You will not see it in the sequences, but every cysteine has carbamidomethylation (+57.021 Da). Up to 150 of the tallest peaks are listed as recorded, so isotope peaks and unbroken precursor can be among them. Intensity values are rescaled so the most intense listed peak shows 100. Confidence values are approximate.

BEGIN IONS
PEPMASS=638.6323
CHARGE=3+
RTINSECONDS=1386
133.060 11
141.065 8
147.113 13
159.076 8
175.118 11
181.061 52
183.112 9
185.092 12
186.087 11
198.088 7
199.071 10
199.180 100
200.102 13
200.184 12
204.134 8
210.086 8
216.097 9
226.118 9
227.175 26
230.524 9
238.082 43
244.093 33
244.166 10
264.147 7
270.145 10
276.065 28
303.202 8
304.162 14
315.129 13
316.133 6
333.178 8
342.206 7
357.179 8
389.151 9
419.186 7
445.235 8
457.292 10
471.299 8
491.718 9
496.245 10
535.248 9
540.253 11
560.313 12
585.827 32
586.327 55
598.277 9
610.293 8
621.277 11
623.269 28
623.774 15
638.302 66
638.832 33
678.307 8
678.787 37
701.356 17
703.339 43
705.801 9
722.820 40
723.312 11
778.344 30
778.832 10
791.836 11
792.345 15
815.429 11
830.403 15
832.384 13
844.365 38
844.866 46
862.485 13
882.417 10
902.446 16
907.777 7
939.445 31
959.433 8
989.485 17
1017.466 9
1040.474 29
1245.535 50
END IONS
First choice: LLDQAQGNDEEDEGRPK
Conf.: confident, 99%
Modifications: none
Monoisotopic mass: 1912.8763 Da
Error: -0.6 ppm
Explained intensity: 41%
Backbone bonds with an ion: 11 of 16
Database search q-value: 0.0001
Taxon: Toxoplasma gondii
Precursor neutral mass: 1912.875 Da
Assignments:
y1	147.113
y2	244.166
y4	457.292
y5	586.327
y6	701.356
y7	830.403
y8	959.433
y11	1245.535
y11(2+)	623.269
y13(2+)	722.820
y15(2+)	844.365
b2	227.175
b3	342.206
y12-18(2+)	678.307
y12-17(2+)	678.787
y14-17(2+)	778.344
a2	199.180
DQA internal	315.129
LDQ internal	357.179
a2 13C	200.184
DQA internal 13C	316.133
y11(2+) 13C	623.774
y15(2+) 13C	844.866

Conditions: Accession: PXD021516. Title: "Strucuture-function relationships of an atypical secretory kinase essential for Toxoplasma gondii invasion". Source species: Toxoplasma gondii GT1. Digestion of the proteins employed trypsin. The data come from Q Exactive Plus.